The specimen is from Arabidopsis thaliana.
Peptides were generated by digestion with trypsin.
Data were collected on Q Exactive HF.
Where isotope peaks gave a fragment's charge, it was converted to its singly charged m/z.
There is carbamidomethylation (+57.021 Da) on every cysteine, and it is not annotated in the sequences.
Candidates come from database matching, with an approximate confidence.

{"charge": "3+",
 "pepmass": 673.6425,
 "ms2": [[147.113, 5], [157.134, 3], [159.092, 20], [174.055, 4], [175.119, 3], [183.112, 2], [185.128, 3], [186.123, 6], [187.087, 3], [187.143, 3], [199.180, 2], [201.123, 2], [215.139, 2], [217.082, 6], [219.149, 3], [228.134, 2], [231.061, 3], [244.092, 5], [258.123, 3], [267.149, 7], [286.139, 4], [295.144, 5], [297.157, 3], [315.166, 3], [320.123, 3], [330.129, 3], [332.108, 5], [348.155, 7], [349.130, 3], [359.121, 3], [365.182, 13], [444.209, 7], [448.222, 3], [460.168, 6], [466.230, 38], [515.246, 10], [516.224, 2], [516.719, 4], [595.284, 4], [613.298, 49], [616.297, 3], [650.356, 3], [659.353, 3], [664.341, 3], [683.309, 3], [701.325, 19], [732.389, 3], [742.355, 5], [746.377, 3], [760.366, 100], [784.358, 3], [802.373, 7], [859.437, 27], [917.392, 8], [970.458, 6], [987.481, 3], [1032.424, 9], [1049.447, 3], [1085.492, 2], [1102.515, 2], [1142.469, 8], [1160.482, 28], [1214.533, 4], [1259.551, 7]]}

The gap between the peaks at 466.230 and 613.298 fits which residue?
Subtraction gives 147.068, which matches the residue mass of phenylalanine (F) (147.068).

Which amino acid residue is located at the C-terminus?
That is lysine (K).

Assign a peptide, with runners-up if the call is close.
- GKEEAWTDDQVFFTW(+31.99)K	0.90

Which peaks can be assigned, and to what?
760.366: y5, 613.298: y4, 466.230: y3, 1160.482: b10, 859.437: y6, 159.092: imm(W), 701.325: b6, 365.182: y2, 515.246: b5, 1032.424: b9, 1142.469: b10-H2O, 917.392: b8, 802.373: b7, 1259.551: b11, 444.209: b4, 348.155: y2-NH3, 267.149: int(FF-CO), 970.458: y7-NH3, 460.168: int(TDDQ), 186.123: b2, 217.082: int(TD), 244.092: int(DQ), 332.108: int(TDD), 295.144: int(FF), 147.113: y1, 742.355: y5-H2O, 595.284: y4-H2O, 516.719: b9^2, 320.123: int(TW(+31.99)), 330.129: int(EEA), 784.358: b7-H2O, 359.121: int(DDQ), 258.123: b5^2, 448.222: y3-H2O, 231.061: int(DD), 683.309: b6-H2O, 297.157: b3-H2O, 315.166: b3, 1102.515: y8, 1085.492: y8-NH3, 228.134: int(QV)

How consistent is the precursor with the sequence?
By calculation the m/z is 673.6425, which means an error of 0.0 ppm.

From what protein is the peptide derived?
Acetyl-CoA carboxylase 1 (ACC1, Q38970), residues 2177 to 2192; the same sequence is also encoded elsewhere (other genes: 3).

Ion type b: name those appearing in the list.
b2, b3, b4, b5, b6, b7, b8, b9, b10 and b11.